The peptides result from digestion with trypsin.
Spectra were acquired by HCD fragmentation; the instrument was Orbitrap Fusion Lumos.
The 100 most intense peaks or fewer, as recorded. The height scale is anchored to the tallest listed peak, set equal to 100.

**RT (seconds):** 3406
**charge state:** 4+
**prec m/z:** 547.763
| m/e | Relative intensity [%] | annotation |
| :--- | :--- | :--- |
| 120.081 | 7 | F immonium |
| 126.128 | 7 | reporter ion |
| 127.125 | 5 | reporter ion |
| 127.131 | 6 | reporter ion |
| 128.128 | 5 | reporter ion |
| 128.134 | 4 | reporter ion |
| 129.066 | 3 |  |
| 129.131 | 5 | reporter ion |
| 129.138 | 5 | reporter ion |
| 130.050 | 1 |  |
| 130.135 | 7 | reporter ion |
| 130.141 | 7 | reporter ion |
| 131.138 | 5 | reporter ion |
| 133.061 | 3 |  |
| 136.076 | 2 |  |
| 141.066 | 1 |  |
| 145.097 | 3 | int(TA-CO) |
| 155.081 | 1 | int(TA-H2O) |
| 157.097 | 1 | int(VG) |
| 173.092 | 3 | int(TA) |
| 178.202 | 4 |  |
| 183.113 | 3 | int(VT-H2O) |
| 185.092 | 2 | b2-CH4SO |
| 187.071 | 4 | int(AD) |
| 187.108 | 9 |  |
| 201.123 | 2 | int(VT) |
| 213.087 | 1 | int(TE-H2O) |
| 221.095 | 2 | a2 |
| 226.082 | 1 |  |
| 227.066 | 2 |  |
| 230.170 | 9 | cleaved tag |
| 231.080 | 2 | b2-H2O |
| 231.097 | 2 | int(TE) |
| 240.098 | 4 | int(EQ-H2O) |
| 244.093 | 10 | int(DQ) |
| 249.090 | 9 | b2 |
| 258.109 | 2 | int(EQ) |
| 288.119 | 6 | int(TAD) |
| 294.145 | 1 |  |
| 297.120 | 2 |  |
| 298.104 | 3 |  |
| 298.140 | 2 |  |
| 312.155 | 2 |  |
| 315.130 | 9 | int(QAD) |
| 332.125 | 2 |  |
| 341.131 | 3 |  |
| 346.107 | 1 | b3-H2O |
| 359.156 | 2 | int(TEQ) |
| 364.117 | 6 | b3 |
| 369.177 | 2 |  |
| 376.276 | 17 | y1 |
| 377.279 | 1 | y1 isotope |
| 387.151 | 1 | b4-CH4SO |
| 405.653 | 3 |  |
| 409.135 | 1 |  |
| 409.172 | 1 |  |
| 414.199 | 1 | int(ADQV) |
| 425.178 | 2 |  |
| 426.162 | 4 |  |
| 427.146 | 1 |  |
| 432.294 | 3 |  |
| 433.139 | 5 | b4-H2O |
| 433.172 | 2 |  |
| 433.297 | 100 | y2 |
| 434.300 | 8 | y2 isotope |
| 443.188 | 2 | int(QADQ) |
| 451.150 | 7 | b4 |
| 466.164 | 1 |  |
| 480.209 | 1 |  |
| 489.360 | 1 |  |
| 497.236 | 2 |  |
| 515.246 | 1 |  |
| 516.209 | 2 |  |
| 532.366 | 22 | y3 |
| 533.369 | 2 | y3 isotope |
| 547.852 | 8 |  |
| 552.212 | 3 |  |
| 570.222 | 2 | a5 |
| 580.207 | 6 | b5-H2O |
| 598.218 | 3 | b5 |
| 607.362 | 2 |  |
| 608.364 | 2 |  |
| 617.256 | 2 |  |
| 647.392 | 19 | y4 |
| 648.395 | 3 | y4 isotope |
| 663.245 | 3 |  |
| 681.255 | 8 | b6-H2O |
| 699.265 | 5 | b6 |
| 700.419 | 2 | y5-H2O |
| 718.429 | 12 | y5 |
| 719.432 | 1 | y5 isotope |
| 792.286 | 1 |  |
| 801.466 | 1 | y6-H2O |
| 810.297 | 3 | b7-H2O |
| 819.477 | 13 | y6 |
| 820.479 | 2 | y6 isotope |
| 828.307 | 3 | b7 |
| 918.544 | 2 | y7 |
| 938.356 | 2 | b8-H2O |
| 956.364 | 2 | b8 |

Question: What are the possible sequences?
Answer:
1. M(+15.99)TDSFTEQADQVTADVGK(+229.16) (99%)

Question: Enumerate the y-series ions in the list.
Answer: y1, y2, y3, y4, y5, y6 and y7.